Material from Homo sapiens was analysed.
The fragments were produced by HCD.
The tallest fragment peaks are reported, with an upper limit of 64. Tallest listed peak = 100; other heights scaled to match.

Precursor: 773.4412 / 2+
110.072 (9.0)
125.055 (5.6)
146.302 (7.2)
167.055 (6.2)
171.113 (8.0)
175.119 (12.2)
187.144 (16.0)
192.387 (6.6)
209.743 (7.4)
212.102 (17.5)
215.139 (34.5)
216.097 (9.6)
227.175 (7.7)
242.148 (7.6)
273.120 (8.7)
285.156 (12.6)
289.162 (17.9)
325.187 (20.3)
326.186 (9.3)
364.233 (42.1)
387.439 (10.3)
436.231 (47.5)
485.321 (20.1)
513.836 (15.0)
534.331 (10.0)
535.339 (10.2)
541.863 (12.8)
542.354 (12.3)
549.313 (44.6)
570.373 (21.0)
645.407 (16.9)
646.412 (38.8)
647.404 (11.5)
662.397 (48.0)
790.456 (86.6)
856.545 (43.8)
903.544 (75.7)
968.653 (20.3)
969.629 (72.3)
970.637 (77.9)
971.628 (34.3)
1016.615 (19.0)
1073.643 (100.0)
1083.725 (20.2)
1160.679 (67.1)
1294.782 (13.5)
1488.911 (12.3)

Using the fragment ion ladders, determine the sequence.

Given a precursor m/z of 773.4412 and a charge of 2+, the neutral mass equals 1544.868 Da.

From the C-terminus, the y series, with water plus one proton (19.018) as its origin:
y1 175.119: +156.101 = R
y2 289.162: +114.043 = N
y3 436.231: +147.069 = F
y4 549.313: +113.082 = L/I
y5 662.397: +113.084 = L/I
y6 790.456: +128.059 = Q
y7 903.544: +113.088 = L/I
y8 1016.615: +113.071 = L/I
y9 1073.643: +57.028 = G
y10 1160.679: +87.036 = S
Beyond the last y ion, up to the whole peptide (MH+): 385.20 = an open gap

Beginning at a proton (1.007), read the b ions from the N-terminus:
b2 171.113: +170.106 = a gap consistent with A + V, or G + L/I
b3 285.156: +114.043 = N

b 285.156 plus y 1160.679 differs from the neutral mass plus two protons by 101.05 = T

Reading, N- to C-terminus: [170.106]NTSGLLQLLFNR (unresolved stretches are given as masses). Leu and Ile weigh the same, so both are written L.

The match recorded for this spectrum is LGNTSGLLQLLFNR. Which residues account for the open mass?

- LG: calculated 170.106, observed 170.106
The whole peptide comes to 1544.867 Da, against 1544.868 measured.

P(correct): 99%
Interpreted peaks: y1 at 175.119; y2 at 289.162; y3 at 436.231; y4 at 549.313; y5 at 662.397; y6 at 790.456; y7 at 903.544; y8 at 1016.615; y9 at 1073.643; y10 at 1160.679; b2 at 171.113; b3 at 285.156; int(NT) at 216.097; int(LL) at 227.175; int(LQ) at 242.148; int(GNT) at 273.120